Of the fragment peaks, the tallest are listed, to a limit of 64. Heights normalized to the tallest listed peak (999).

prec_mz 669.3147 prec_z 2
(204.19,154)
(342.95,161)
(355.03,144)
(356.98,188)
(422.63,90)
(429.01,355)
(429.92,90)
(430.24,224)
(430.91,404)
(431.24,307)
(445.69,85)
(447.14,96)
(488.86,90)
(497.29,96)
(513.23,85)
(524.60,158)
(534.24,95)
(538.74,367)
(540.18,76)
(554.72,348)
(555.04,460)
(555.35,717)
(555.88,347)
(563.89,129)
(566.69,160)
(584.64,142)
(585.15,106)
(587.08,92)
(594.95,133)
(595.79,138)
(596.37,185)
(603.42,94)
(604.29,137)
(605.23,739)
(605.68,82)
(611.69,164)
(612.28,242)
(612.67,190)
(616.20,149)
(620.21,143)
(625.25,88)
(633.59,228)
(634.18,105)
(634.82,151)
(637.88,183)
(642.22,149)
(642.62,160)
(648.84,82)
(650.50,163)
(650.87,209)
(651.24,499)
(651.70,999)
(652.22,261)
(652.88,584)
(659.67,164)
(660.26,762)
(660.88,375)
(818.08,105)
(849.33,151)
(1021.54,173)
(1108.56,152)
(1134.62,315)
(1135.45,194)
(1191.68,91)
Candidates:
* GATSGDDKLSSDGK | high, 99%
PTMs: none
Fragment annotation: y_2 (204.19) | y_8 (849.33) | y_10 (1021.54) | y_11 (1108.56) | y_11^2 (555.04) | y_12^2 (605.23) | b_7 (604.29) | b_12 (1134.62) | b_13^2 or y_12-18^2 (596.37) | b_13 or y_12-18 (1191.68) | precursor-18^2 (660.26) | b_12 isotope (1135.45)

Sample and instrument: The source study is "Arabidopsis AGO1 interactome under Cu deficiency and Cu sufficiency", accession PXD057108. The sample analysed here came from Arabidopsis thaliana. Experimental condition: strain: Col-0; material: seedlings; time: 12 days growth; extract: Strep-Tactin affinity purification of TST-AGO1 complexes. Digest: trypsin. The fragmentation method was CID, and the measurements were made on Orbitrap Fusion. Fragment tolerance: 0.5 m/z.